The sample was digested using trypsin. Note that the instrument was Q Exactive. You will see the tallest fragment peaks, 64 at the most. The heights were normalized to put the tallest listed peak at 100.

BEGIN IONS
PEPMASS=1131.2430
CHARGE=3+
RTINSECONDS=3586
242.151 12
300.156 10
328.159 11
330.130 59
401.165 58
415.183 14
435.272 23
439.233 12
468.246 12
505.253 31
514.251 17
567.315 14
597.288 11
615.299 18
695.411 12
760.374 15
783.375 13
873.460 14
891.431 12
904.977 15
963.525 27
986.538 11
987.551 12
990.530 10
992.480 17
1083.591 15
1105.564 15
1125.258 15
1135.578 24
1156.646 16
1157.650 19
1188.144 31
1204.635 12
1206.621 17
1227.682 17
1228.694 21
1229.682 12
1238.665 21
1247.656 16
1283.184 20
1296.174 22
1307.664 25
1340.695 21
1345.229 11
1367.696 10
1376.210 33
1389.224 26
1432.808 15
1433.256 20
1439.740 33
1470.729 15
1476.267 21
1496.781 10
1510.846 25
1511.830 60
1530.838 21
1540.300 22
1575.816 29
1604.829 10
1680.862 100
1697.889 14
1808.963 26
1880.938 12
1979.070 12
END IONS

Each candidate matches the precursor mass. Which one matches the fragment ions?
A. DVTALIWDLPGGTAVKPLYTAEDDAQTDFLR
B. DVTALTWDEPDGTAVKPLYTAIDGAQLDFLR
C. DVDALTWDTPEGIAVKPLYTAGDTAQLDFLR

Select C (DVDALTWDTPEGIAVKPLYTAGDTAQLDFLR).

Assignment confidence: 0.99
Peak annotations: 242.151 [int. QL], 300.156 [int. DAL], 330.130 [b3], 401.165 [b4], 435.272 [y3], 468.246 [int. PEGIA], 514.251 [b5], 567.315 [int. PEGIAV], 597.288 [b6-H2O], 615.299 [b6], 783.375 [b7-H2O], 904.977 [y16^2+], 963.525 [y8], 1125.258 [p-H2O^3+], 1135.578 [y10], 1188.144 [y22^2+], 1206.621 [y11], 1238.665 [y23^2+], 1296.174 [y24^2+], 1307.664 [y12], 1389.224 [y25^2+], 1439.740 [y26^2+], 1470.729 [y13], 1680.862 [y15], 1808.963 [y16], 1979.070 [y18]